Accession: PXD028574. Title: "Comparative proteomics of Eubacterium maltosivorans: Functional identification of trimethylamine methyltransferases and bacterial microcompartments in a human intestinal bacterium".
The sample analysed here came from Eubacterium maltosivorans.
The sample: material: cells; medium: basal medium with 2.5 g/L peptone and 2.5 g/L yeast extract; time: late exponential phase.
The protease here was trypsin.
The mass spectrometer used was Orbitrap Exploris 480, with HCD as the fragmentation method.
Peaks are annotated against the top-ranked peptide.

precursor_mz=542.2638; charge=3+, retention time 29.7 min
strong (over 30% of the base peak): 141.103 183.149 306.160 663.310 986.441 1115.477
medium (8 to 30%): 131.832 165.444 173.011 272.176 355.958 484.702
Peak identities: 986.441 = y9; 1115.477 = y10 +E; 663.310 = y12²⁺ +PL; 272.176 = a2
Assignment: IWPLENCIEHGGEK
Posterior probability: 0.60